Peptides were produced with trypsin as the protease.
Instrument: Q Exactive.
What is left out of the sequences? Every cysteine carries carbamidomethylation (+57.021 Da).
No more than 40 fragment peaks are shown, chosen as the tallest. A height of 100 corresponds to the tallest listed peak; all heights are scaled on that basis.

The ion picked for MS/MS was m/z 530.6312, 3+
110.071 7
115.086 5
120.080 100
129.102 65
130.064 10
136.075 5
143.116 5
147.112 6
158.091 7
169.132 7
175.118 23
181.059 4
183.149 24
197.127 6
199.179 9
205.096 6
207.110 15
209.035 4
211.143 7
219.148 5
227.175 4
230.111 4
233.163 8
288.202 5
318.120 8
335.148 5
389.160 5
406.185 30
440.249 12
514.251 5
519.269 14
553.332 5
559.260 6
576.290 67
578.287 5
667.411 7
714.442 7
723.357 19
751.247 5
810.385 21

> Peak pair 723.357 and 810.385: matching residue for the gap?
Delta = 87.028; match: serine (S) (residue mass 87.032).

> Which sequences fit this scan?
VKPITGALSFGLACR
ID confidence: 0.98

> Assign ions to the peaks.
175.12: y1, 335.15: y2, 406.19: y3, 519.27: y4, 576.29: y5, 723.36: y6, 810.39: y7, 667.41: b7, 158.09: y1-NH3, 318.12: y2-NH3, 389.16: y3-NH3, 559.26: y5-NH3, 211.14: b2-NH3, 205.10: internal-FG, 230.11: internal-TGA, 440.25: internal-PITGA, 553.33: internal-PITGAL, 120.08: immonium F

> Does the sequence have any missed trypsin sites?
None were missed.

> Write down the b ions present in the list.
b7.

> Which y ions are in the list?
y1, y2, y3, y4, y5, y6 and y7.

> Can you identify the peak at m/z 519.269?
m/z 519.269 is assigned as y4, that is, the last 4 residues (LACR), charge 1+.